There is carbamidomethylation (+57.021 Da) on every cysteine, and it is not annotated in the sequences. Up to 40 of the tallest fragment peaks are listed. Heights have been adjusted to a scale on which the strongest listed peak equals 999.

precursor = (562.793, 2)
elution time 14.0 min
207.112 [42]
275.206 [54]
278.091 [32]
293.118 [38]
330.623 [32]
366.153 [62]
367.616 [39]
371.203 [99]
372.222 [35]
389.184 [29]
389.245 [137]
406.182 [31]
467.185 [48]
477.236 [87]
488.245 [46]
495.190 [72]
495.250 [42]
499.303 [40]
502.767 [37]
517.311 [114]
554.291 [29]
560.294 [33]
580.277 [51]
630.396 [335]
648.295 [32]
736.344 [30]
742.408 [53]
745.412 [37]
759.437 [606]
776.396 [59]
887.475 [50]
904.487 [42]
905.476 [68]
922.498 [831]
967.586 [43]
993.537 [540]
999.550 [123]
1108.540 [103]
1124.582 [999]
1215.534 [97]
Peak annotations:
1124.582 parent+
922.498 y7+
759.437 y6+
993.537 y8+
630.396 y5+
389.245 y3+
517.311 y4+
371.203 int(QNK)
477.236 int(AYEI)
495.190 b4+
905.476 y7-NH3+
366.153 b3+
275.206 y2+
742.408 y6-NH3+
904.487 y7-H2O+
499.303 y4-H2O+
372.222 y3-NH3+
736.344 b6+
Proposed peptide: MAYEIQNKK (high)
Modified residues: none | Intensity explained: 80% | Bond coverage: 7 of 8 | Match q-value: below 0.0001 | Protein match: Small ribosomal subunit protein bS6 (rpsF, A5FE77) | Protein positions: 48-56 | Order not shown by the fragments: none

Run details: The sample was sourced from Flavobacterium johnsoniae. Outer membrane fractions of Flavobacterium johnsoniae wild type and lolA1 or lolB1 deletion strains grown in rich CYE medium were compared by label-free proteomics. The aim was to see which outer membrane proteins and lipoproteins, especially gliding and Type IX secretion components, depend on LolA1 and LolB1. The sample was digested using trypsin. Instrument: timsTOF Pro.